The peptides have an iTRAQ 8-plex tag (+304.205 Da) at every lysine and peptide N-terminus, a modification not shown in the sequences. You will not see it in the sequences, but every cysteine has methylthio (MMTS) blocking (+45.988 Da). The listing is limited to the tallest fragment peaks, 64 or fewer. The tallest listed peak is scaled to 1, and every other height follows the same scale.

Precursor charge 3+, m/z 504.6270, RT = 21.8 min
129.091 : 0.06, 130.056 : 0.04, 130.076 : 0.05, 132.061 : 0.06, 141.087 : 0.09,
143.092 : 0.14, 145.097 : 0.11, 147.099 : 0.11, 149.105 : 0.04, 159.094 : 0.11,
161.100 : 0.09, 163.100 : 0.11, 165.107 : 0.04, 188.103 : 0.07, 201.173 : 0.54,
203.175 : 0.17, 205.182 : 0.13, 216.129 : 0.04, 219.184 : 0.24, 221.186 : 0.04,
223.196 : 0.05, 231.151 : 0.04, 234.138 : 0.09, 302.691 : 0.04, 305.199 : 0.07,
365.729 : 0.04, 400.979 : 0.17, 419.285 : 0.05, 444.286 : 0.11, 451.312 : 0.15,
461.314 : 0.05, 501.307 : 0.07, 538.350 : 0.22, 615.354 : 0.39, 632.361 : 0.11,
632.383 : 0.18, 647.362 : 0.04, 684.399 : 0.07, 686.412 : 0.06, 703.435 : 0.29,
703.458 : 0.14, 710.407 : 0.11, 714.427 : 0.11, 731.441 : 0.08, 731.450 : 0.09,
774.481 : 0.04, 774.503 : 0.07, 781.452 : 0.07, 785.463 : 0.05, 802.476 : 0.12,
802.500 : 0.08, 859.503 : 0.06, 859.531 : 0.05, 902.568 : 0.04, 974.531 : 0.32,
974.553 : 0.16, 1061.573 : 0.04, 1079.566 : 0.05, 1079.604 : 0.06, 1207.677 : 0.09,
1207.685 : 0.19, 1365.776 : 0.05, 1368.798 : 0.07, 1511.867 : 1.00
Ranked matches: {"RGNVAGDSK": "99%"}
Modified residues: only the fixed ones | Chemical formula: C49[13C]14H110N20[15N]2O20 | Error: -5.6 ppm | Matched intensity: 38% | Observed mass: 1510.859 Da | Order not fixed by the main ion series: G2-N3
Assigned peaks:
y1: 451.31
y2: 538.35
y4: 710.41
b1: 461.31
b3: 632.38
b4: 731.45
b5: 802.48
b6: 859.50
b7: 974.53
b8: 1061.57
b2-17: 501.31
b3-17: 615.35
b4-17: 714.43
b5-17: 785.46
prec: 1511.87

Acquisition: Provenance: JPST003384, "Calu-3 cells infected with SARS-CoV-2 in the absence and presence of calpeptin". The sample derives from Homo sapiens. Sample conditions: strain: Calu-3; material: cells. Digestion enzyme: trypsin. MS instrument: TripleTOF 5600.